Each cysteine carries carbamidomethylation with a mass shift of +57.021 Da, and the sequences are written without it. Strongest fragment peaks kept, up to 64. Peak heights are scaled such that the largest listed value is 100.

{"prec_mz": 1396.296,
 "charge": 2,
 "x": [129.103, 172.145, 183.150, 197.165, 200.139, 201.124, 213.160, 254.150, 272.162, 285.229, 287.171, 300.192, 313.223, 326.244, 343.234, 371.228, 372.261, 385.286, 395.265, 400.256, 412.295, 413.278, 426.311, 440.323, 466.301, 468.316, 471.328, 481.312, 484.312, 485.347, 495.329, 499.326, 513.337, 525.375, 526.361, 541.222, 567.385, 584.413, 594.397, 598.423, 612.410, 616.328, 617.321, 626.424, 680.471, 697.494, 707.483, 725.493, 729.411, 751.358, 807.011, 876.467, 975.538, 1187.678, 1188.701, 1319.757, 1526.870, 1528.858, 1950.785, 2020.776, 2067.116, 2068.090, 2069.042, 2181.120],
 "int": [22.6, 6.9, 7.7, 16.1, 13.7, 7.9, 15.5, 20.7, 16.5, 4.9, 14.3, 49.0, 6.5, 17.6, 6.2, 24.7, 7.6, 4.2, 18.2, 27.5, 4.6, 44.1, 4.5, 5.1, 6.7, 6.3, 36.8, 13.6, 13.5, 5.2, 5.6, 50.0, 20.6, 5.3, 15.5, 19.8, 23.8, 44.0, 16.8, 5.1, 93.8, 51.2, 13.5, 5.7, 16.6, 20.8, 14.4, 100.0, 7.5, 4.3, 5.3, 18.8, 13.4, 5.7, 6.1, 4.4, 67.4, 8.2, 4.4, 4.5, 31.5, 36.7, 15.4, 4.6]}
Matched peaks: [(172.145, "a2"), (200.139, "b2"), (201.124, "SL internal"), (213.160, "LV internal"), (254.150, "ASL-H2O internal"), (272.162, "ASL internal"), (287.171, "b3"), (300.192, "SLV internal"), (326.244, "LVL internal"), (371.228, "ASLV internal"), (372.261, "a4"), (395.265, "LPAL internal"), (400.256, "b4"), (413.278, "SLVL internal"), (471.328, "a5"), (481.312, "b5-H2O"), (499.326, "b5"), (541.222, "PNDVD internal"), (584.413, "a6"), (594.397, "b6-H2O"), (612.410, "b6"), (616.328, "y5"), (697.494, "a7"), (707.483, "b7-H2O"), (725.493, "b7"), (729.411, "y6"), (876.467, "y7"), (975.538, "y8"), (1187.678, "y10"), (1526.870, "y13"), (2067.116, "y18")]
Rank 1: KASLVLIPNDVDPIELVVFLPALCR (confident)
Modifications: only the fixed ones; Formula: C129H215N31O35S; Theoretical neutral mass: 2790.5718 Da; Intensity explained: 74%; Backbone bonds with an ion: 12 of 24; Neutral mass: 2790.577 Da

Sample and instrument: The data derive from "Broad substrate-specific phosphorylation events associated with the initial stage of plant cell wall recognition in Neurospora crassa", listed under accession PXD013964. Origin (species): Neurospora crassa. Experimental condition: strain: FGSC 2489; genotype: wild type; medium: Vogel's salts, pre-grown on 2% sucrose; treatment: D-xylose; dose: 2 mM; time: 2 minute. Enzyme used for proteolysis: trypsin. Measured on Q Exactive.